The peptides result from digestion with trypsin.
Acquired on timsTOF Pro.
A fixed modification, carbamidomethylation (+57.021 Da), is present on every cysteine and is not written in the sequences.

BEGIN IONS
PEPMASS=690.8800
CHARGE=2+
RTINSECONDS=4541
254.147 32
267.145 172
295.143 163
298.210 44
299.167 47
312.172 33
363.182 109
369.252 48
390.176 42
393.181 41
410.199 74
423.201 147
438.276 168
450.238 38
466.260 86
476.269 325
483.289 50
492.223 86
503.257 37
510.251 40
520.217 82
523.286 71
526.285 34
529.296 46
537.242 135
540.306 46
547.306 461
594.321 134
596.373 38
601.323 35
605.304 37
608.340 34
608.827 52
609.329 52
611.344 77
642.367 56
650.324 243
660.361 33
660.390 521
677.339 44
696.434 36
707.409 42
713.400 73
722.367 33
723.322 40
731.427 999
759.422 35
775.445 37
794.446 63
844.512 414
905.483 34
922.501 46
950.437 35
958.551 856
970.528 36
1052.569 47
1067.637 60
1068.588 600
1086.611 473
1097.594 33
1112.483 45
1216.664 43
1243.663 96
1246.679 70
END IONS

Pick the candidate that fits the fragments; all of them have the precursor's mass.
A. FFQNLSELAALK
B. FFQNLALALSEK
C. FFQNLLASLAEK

Result: B, FFQNLALALSEK. The b and y ions that match come to 8 for A, 13 for B and 9 for C.

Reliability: near certain
Fragment matches: a2 267.145; b2 295.143; LAL internal 298.210; y3 363.182; FQN internal 390.176; b3 423.201; y4 476.269; FQNL internal 503.257; b4-NH3 520.217; y5-H2O 529.296; b4 537.242; y5 547.306; y11-H2O 2+ 608.340; y11-NH3 2+ 608.827; y11-NH3 2+ isotope 609.329; b5 650.324; y6 660.390; y7 731.427; y8 844.512; b8 905.483; y9 958.551; y10 1086.611